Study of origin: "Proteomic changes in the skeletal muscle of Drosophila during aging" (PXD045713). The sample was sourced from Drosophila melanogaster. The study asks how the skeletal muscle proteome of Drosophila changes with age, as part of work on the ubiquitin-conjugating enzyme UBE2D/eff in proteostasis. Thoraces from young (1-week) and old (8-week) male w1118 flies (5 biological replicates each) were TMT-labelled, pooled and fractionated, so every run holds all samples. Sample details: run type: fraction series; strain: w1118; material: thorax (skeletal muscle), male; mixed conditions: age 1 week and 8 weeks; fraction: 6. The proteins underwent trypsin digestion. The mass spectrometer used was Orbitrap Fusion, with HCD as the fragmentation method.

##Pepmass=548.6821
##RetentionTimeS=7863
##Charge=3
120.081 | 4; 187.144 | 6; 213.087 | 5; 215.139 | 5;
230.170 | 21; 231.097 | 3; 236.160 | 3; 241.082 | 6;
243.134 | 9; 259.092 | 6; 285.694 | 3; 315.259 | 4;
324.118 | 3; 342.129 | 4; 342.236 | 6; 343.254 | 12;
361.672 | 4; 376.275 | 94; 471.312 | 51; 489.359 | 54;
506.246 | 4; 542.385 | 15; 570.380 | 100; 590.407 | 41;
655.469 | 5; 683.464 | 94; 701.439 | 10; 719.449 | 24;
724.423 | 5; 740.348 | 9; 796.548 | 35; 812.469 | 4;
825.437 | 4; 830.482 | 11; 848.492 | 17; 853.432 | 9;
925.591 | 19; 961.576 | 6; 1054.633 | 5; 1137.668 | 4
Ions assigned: 187.144 int. TL-CO | 213.087 int. ET-H2O | 215.139 int. TL | 230.170 tag ion | 231.097 int. ET | 241.082 int. EE-H2O | 243.134 int. LE | 259.092 int. EE | 315.259 a1 | 343.254 b1 | 376.275 y1 | 471.312 b2 | 489.359 y2 | 542.385 a3 | 570.380 b3 | 590.407 y3 | 655.469 a4 | 683.464 b4 | 701.439 y4-H2O | 719.449 y4 | 796.548 b5 | 830.482 y5-H2O | 848.492 y5 | 925.591 b6 | 961.576 y6 | 1054.633 b7 | 1137.668 b8-H2O
Proposed peptide: [+229.1629]-IQVLLEETLK[+229.1629] (confident)
Modified residues: a TMT 6/10/11-plex tag on the N-terminus and a TMT 6/10/11-plex tag on K10
Molecular formula: C70[13C]8H136N14[15N]2O21
Monoisotopic mass: 1643.0275 Da
Precursor mass error: -1.8 ppm
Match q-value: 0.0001
Protein's organism: Drosophila melanogaster
Neutral mass: 1643.024 Da
Residues the ladder does not order: none